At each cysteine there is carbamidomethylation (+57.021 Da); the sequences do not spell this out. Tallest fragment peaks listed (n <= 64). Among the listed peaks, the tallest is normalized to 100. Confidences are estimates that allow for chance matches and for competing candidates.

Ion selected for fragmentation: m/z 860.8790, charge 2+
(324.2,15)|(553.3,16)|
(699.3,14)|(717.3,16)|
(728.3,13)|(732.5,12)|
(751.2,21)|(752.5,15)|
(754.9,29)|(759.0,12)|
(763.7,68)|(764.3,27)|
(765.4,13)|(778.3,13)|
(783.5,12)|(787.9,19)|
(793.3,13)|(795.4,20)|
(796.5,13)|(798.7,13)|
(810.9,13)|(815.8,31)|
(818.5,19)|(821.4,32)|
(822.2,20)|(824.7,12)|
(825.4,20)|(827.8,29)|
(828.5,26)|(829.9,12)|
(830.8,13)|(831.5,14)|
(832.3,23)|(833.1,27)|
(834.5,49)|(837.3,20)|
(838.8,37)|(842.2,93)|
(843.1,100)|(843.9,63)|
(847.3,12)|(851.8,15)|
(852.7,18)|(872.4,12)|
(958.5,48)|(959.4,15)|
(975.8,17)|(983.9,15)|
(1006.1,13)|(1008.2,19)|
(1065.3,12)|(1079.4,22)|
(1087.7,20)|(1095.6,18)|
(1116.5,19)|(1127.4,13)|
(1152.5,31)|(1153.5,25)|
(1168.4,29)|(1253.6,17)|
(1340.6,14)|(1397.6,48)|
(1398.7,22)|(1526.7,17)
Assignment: GHEGSTGHYNQYSQR
Confidence in the match: 0.99
Not ruled out: -
PTMs: none; Chemical formula: C71H101N25O26; Matched intensity: 32%; Backbone bonds with an ion: 10 of 14; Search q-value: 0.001; Termini: one end was not made by the enzyme; Order taken from the database: N10-Q11, Y12-R15
Peak labels: 763.7 -> y13++, 958.5 -> y7, 1397.6 -> y12, 1152.5 -> y9, 1168.4 -> b11, 1153.5 -> y9 iso1, 832.3 -> y14++, 1398.7 -> y12 iso1, 795.4 -> y6, 1095.6 -> y8, 1526.7 -> y13, 1253.6 -> y10, 553.3 -> y4, 324.2 -> b3, 959.4 -> y7 iso1, 851.8 -> p-H2O++, 699.3 -> y12++, 1340.6 -> y11, 778.3 -> y6-NH3, 796.5 -> y6 iso1

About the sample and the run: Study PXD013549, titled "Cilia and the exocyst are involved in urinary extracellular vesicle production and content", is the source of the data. This one is from Canis lupus familiaris. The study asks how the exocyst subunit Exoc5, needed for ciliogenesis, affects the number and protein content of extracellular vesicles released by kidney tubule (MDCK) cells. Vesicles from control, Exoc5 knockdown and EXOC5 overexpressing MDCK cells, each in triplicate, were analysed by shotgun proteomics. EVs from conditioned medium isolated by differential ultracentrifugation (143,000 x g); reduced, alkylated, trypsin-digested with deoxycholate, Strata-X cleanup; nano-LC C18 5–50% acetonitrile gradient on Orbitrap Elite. Recorded for this sample: strain: MDCK; material: extracellular vesicles from conditioned medium; medium: MEM with 5% exosome-depleted FBS; extract: ultracentrifugation pellet, tryptic digest. The proteins underwent trypsin digestion. MS used: LTQ Orbitrap Elite. Fragment m/z values are accurate only to about 0.5.